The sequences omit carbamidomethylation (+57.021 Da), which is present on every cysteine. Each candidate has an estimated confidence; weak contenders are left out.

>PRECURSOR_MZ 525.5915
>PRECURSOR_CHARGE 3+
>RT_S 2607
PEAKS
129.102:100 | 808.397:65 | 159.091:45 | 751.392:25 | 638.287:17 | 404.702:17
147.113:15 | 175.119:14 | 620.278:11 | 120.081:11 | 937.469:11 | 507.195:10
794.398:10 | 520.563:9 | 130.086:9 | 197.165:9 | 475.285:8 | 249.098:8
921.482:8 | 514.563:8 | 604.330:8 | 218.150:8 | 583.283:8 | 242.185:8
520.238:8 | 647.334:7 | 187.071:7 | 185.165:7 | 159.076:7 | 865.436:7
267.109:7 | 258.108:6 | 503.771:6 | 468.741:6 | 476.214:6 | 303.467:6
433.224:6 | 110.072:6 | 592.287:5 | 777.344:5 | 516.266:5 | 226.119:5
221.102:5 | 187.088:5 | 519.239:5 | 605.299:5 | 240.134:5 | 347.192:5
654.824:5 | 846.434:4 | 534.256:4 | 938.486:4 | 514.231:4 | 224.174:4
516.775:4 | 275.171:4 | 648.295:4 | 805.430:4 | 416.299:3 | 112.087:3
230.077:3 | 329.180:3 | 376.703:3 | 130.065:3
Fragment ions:
129.102	y_1-H2O
159.091	imm. W
751.392	y_6
638.287	b_6
147.113	y_1
620.278	b_6-H2O
120.081	imm. F
937.469	y_7
507.195	b_5-H2O
130.086	y_1-NH3
475.285	y_4
249.098	b_2-H2O
604.330	y_5
218.150	y_2
267.109	b_2
110.072	imm. H
347.192	y_3
654.824	y_11²⁺
534.256	FEKE internal
516.775	y_8-H2O²⁺
329.180	y_3-H2O
Proposed sequence: EHGSNIWFEKEAK
Estimated confidence: 99%
Modifications: none | Molecular formula: C71H103N19O22 | Calculated mass: 1573.7525 Da | Intensity explained: 50% | Bond coverage: 8 of 12 | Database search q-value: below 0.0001 | Protein: Isoleucine--tRNA ligase (ileS, A0ABM5LW45) | Location: 488-500 | Organism: Bacillus atrophaeus

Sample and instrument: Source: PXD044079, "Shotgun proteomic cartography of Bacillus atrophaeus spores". Source organism: Bacillus atrophaeus ATCC 9372. The sample: strain: ATCC 9372; material: spores; extract: SDS-PAGE single band, trypsin digest. Protease for the digest: trypsin. These spectra were measured on Q Exactive HF.